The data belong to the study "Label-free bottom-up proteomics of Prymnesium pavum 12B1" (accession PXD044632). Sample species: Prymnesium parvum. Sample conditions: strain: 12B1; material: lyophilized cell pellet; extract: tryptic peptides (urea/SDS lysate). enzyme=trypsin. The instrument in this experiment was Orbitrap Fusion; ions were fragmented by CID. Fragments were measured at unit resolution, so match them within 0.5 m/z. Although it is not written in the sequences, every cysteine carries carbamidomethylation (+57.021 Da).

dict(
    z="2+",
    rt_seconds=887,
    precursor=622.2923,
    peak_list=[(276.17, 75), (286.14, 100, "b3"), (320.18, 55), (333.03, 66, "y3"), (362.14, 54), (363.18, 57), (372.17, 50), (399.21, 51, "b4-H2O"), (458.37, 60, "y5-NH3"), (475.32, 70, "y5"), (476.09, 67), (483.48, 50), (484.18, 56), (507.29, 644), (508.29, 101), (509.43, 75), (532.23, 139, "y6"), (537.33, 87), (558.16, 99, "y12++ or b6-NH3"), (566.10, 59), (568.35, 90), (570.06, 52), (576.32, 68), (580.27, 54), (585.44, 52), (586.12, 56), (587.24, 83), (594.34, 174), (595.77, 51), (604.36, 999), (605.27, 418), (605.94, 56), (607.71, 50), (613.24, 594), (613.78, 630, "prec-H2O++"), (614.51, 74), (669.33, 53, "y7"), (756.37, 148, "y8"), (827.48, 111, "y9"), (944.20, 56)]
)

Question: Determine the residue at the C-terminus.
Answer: The residue is arginine (R).

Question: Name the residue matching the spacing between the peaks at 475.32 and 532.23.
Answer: gap=56.91; residue=glycine (G); residue mass=57.02

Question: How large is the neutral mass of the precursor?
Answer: 1242.570 Da, calculated as (m/z − 1.00728) × 2.

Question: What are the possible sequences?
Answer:
1. EVGMASHGAASAR: 0.99

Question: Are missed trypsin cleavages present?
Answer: None.

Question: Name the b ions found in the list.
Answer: b3.

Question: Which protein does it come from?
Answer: 3-hydroxyacyl-[acyl-carrier-protein] dehydratase (AB1Y20_019445, A0AB34JR78), residues 1374 to 1386 (shared; other genes: 1).

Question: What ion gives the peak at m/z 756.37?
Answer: m/z 756.37 = y8; the last 8 residues (SHGAASAR), charge 1+.